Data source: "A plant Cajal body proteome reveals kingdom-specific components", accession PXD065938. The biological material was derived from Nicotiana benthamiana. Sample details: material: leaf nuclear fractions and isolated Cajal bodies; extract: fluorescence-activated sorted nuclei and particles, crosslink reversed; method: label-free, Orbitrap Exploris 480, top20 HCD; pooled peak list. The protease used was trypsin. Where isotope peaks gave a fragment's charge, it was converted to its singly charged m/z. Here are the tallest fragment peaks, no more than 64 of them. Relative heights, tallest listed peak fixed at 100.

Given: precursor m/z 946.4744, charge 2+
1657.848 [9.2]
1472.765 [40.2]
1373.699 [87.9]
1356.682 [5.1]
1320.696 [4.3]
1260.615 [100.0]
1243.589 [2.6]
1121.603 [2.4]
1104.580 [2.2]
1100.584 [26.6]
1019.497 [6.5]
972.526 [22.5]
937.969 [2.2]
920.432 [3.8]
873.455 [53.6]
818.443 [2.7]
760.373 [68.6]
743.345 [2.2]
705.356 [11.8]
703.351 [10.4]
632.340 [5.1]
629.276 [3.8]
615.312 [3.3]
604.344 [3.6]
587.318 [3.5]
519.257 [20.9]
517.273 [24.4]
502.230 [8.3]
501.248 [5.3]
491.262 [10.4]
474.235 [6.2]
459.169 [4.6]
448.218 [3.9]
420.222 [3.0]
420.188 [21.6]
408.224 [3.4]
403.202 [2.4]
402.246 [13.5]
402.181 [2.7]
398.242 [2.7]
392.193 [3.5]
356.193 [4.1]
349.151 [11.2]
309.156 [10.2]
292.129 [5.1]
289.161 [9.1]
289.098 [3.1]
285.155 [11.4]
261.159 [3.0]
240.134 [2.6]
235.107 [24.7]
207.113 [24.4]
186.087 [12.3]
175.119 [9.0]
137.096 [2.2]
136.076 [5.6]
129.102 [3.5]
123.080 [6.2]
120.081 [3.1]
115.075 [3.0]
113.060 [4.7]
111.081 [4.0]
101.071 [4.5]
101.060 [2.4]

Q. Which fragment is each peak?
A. y1 175.119; y2 289.161; y3 402.246; y4 517.273; y5 703.351; y6 760.373; y7 873.455; y8 972.526; y9 1100.584; y10 1260.615; y11 1373.699; y12 1472.765; y14 1657.848; b2 235.107; b3 292.129; b4 420.188; b5 519.257; b6 632.340; b8 920.432; b9 1019.497; y6-NH3 743.345; y10-NH3 1243.589; y11-NH3 1356.682; b4-H2O 402.181; b5-H2O 501.248; b5-NH3 502.230; b6-NH3 615.312; a2 207.113; a4 392.193; a5 491.262; a6 604.344; precursor-NH3(2+) 937.969; int(GQ) 186.087; int(GQV) 285.155; int(C[Carbamidomethyl]Q) 289.098; int(YGQ) 349.151; int(GQVI) 398.242; int(YGQV) 448.218; immonium Q 101.071; immonium Y 136.076

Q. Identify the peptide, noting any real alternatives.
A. AYGQVIC[Carbamidomethyl]QVLGWDINR - near certain

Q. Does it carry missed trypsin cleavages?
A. No missed sites.